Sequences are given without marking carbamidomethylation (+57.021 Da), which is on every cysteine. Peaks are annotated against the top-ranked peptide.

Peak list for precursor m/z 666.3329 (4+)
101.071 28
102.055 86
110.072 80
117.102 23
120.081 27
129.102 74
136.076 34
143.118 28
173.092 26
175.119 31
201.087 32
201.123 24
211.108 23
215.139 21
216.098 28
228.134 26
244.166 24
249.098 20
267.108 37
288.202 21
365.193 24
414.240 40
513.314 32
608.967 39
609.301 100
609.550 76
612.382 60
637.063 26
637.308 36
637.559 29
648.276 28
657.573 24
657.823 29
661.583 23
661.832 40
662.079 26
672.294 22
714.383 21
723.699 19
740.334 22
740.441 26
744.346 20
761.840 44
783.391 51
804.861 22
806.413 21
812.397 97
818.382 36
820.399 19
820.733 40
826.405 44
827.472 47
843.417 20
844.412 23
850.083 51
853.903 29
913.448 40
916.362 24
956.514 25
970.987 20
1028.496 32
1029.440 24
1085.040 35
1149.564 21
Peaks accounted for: 175.119 y1, 288.202 y2, 513.314 y4, 612.382 y5, 740.441 y6, 827.472 y7, 414.240 y7++, 956.514 y8, 970.987 y17++, 1028.496 y18++, 1085.040 y19++, 723.699 y19+++, 1149.564 y20++, 812.397 y21+++, 609.550 y21++++, 228.134 b2, 365.193 b3, 761.840 b13++, 818.382 b14++, 853.903 b15++, 211.108 b2-NH3, 661.832 precursor-H2O++++, 662.079 precursor-NH3++++, 101.071 imm(Q), 102.055 imm(E), 110.072 imm(H)
Assignment: VQHELDEAEERADIAESQVN[-17.0265]KLR, 75%
Observed mass: 2661.302 Da

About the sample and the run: The sample derives from Homo sapiens. The protease here was trypsin. Measured on Q Exactive (HCD).